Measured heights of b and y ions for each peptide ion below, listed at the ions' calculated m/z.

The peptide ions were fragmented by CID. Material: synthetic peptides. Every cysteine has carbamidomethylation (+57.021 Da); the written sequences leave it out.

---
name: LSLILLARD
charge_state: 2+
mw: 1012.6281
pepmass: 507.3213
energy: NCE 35
mz_array: [201.123,290.146,314.207,361.183,407.263,427.292,440.803,474.267,540.376,587.351,653.460,700.435,724.497,813.519,880.598,900.551]
intensity_array: [4.0,12.0,9.0,31.0,7.0,39.0,100.0,40.0,19.0,52.0,18.0,19.0,8.0,14.0,8.0,2.0]
annotation: ["b_2","y_2","b_3","y_3","y_7++","b_4","b_8++","y_4","b_5","y_5","b_6","y_6","b_7","y_7","b_8","y_8"]

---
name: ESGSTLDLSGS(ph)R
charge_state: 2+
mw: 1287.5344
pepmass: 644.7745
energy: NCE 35
mz_array: [217.082,274.103,342.117,357.645,462.183,486.171,508.226,536.737,575.267,599.255,803.378,947.432,1015.446,1072.467,1159.499]
intensity_array: [31.0,17.0,3.0,1.0,1.0,22.0,5.0,100.0,1.0,50.0,1.0,18.0,15.0,89.0,1.0]
annotation: ["b_2","b_3","y_2","y_6++","b_5","y_4","y_9++","y_10++","b_6","y_5","b_8","b_10","y_9","y_10","y_11"]

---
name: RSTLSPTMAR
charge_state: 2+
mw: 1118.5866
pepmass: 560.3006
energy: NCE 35
mz_array: [175.119,244.140,246.156,273.156,288.152,321.682,345.188,372.206,377.197,437.726,438.734,458.272,473.245,478.244,482.250,545.304,575.297,642.357,662.329,743.405,775.413,874.445,876.461,945.482,963.493]
intensity_array: [27.0,5.0,15.0,1.0,2.0,2.0,5.0,4.0,5.0,3.0,2.0,15.0,5.0,3.0,3.0,80.0,26.0,3.0,29.0,39.0,18.0,51.0,49.0,94.0,100.0]
annotation: ["y_1","b_2","y_2","b_5++","y_5++","b_6++","b_3","b_7++","y_3","b_8++","y_8++","b_4","b_9++","y_4","y_9++","b_5","y_5","b_6","y_6","b_7","y_7","b_8","y_8","b_9","y_9"]

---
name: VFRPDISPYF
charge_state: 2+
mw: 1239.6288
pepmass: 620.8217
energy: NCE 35
mz_array: [329.150,403.245,408.224,426.202,456.751,497.753,513.234,538.282,571.287,615.325,728.409,741.345,815.441,838.398,912.494,994.499,1075.557]
intensity_array: [5.0,15.0,2.0,61.0,28.0,3.0,35.0,73.0,3.0,1.0,48.0,2.0,100.0,17.0,1.0,5.0,27.0]
annotation: ["y_2","b_3","b_7++","y_3","b_8++","y_8++","y_4","b_9++","y_9++","b_5","b_6","y_6","b_7","y_7","b_8","y_8","b_9"]